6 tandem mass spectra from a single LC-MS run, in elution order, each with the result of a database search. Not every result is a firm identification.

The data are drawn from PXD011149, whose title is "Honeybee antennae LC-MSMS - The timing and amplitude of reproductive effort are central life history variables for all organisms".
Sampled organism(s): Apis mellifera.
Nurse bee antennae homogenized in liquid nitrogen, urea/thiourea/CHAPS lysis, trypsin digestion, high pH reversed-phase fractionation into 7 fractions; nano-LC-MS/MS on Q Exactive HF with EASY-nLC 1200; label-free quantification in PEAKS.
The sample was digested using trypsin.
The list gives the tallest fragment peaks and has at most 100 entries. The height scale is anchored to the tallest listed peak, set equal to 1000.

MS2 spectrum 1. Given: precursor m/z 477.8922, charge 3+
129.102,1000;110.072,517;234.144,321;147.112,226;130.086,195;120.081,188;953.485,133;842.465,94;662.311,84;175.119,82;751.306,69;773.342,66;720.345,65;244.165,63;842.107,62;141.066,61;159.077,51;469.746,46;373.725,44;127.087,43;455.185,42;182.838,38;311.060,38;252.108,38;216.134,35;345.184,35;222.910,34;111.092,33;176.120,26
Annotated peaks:
147.112: y1 +K
234.144: y2 +S
662.311: y6
129.102: y1-H2O
130.086: y1-NH3
216.134: y2-H2O
773.342: y7-NH3
252.108: int. GGH
110.072: imm(H)
120.081: imm(F)
Proposed peptide: KFDGGHQNQGESK
P(correct): 90%
Could also be: none found

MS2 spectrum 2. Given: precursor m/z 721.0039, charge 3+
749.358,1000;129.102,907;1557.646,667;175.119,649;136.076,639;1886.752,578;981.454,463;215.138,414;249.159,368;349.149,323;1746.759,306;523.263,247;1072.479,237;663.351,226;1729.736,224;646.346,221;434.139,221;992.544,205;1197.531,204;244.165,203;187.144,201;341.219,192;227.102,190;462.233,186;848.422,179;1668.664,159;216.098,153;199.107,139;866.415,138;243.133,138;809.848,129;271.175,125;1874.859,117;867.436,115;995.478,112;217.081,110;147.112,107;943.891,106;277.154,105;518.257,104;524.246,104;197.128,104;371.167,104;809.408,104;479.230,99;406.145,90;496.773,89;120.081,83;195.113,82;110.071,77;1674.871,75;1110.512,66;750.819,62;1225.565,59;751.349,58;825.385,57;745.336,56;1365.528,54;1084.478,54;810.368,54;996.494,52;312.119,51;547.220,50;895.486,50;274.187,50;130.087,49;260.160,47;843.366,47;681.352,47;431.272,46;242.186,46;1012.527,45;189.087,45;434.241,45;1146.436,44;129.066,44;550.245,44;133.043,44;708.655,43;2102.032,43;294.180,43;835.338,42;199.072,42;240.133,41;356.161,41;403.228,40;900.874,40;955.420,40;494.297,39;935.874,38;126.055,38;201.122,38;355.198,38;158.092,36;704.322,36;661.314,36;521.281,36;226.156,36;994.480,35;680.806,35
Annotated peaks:
175.119: y1 +R
680.806: y11^2
745.336: y12^2 +E
809.848: y13^2 +E
1746.759: y14 +Q
1874.859: y15 +K
994.480: y16^2 +I
158.092: y1-NH3
1729.736: y14-NH3
Proposed peptide: (ac)-MIKQEESQVQNNDERDR
P(correct): 80%
Could also be: none found

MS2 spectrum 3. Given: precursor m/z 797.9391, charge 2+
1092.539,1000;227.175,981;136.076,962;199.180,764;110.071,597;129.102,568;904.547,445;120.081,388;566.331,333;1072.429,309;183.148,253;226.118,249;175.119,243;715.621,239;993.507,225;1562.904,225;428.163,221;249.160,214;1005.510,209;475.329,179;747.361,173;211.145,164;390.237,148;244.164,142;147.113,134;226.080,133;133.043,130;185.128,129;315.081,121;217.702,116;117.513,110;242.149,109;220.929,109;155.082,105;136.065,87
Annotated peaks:
147.113: y1 +K
1005.510: y10
1092.539: y11 +S
227.175: b2 +LL
390.237: b3 +Y
129.102: y1-H2O
199.180: a2
136.076: imm(Y)
Proposed peptide: LLYISGLQDTLSGSK
P(correct): 85%
Could also be: none found

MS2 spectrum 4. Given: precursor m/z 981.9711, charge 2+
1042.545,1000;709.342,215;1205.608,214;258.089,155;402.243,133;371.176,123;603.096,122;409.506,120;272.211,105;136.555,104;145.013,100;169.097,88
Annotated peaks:
402.243: y3 +NIR
1042.545: y9
1205.608: y10 +Y
258.089: int. PC(cam)
371.176: int. PC(cam)I
Proposed peptide: QMPC(cam)IQYPSIVEDNIR
P(correct): 60%
Could also be: none found

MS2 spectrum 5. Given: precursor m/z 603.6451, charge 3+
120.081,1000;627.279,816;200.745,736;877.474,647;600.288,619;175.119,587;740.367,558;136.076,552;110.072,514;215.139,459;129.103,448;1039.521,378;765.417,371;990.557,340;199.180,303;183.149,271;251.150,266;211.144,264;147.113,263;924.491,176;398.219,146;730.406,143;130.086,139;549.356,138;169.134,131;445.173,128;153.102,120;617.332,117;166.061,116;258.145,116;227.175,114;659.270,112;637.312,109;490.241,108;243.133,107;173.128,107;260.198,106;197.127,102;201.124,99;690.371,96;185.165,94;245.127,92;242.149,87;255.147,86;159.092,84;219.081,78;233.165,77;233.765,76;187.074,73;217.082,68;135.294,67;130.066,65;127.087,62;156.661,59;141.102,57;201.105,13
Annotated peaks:
175.119: y1 +R
627.279: y5
740.367: y6 +I
924.491: y8 +AL
1039.521: y9 +D
227.175: b2 +IL
199.180: a2
445.173: int. PMSE
659.270: int. PMSEVD
110.072: imm(H)
Proposed peptide: ILPMSEVDALIAEHDR
P(correct): 85%
Could also be: none found

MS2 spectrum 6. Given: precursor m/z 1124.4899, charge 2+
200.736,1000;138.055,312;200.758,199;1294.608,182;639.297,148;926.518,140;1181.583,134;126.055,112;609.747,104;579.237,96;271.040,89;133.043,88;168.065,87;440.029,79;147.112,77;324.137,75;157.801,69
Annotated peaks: -
Proposed peptide: unknown